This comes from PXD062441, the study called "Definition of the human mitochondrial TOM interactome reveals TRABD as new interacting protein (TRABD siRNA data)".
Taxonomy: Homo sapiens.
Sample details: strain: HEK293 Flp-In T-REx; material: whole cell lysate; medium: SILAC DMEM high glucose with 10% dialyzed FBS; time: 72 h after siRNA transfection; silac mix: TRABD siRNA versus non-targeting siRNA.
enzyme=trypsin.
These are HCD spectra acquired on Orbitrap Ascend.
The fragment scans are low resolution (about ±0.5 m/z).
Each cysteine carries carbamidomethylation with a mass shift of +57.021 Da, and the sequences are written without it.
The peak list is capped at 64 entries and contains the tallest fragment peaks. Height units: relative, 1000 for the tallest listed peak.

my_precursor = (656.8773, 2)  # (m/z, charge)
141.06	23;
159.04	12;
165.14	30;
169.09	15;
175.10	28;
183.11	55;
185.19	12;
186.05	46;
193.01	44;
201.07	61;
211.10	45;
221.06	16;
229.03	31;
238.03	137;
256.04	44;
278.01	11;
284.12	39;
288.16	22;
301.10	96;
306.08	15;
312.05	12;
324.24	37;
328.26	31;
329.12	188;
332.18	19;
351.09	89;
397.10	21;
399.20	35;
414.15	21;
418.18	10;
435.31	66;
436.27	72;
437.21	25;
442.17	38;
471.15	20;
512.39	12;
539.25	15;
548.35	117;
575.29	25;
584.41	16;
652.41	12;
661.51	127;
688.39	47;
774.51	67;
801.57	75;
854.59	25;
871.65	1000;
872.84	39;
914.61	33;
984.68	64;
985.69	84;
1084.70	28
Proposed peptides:
  DIVAIILNEFR[+10.0083] (good, 90%)
Mods: a heavy SILAC label on R11
Chemical formula: C54[13C]6H99N11[15N]4O17
Calculated mass: 1311.7426 Da
Precursor error: -1.9 ppm
Taxon: Homo sapiens
Neutral mass: 1311.740 Da
Fragment annotation:
| m/z | ion |
|---|---|
| 185.19 | y1 +R[+10.0083] |
| 332.18 | y2 +F |
| 575.29 | y4 +NE |
| 688.39 | y5 +L |
| 801.57 | y6 +I |
| 914.61 | y7 +I |
| 985.69 | y8 +A |
| 1084.70 | y9 +V |
| 229.03 | b2 +DI |
| 328.26 | b3 +V |
| 399.20 | b4 +A |
| 512.39 | b5 +I |
| 211.10 | b2-18 |
| 201.07 | a2 |